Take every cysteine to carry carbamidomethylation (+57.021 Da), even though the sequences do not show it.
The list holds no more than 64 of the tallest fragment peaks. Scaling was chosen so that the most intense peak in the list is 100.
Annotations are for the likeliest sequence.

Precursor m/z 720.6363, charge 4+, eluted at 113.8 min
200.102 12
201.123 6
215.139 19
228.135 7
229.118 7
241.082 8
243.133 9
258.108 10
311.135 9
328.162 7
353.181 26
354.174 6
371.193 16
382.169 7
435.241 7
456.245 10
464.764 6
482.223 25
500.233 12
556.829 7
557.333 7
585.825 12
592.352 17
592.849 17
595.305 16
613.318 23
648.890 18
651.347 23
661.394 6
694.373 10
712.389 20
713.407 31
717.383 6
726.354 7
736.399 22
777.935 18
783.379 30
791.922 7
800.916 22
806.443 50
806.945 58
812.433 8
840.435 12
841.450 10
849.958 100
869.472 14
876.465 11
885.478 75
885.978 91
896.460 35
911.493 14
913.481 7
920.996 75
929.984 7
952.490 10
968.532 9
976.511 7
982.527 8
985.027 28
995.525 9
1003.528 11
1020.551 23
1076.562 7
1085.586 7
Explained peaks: 464.764: y8++ | 556.829: y10++ | 592.352: y11++ | 648.890: y12++ | 713.407: y13++ | 777.935: y14++ | 806.443: y15++ | 849.958: y16++ | 885.478: y17++ | 920.996: y18++ | 985.027: y19++ | 1020.551: y20++ | 243.133: b2 | 371.193: b3 | 500.233: b4 | 613.318: b5 | 712.389: b6 | 840.435: b7 | 911.493: b8 | 812.433: y7-NH3 | 982.527: y9-NH3 | 841.450: y16-NH3++ | 876.465: y17-H2O++ | 976.511: y19-NH3++ | 353.181: b3-H2O | 482.223: b4-H2O | 595.305: b5-H2O | 694.373: b6-H2O | 215.139: a2 | 200.102: internal-QA | 228.135: internal-VQ | 258.108: internal-QE | 328.162: internal-QAQ | 557.333: y10++ 13C | 592.849: y11++ 13C | 806.945: y15++ 13C | 885.978: y17++ 13C
Call: ELQELVQAQAASGEELALAVAERVQAR
Match probability: 0.99
Modifications: none
Molecular formula: C122H207N37O43
Error: +0.4 ppm
Explained intensity: 74%
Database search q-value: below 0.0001
Protein match: Retinaldehyde-binding protein 1 (Rlbp1, Q9Z275)
Taxon: Mus musculus
Observed mass: 2878.516 Da
Stretches of unproven order: E1-L2, L18-A19, V20-R27

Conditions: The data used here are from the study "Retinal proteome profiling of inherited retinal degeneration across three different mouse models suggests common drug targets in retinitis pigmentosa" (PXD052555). The analysed material came from Mus musculus. Recorded for this sample: material: retina; genotype: Pde6b rd10 homozygous; health: retinitis pigmentosa model; time: postnatal day 38; setting: dark rearing to postnatal day 28, then cyclic light rearing for 9 days; sex: male. The protein sample was treated with trypsin for digestion. Note that the data were acquired on Q Exactive with HCD fragmentation.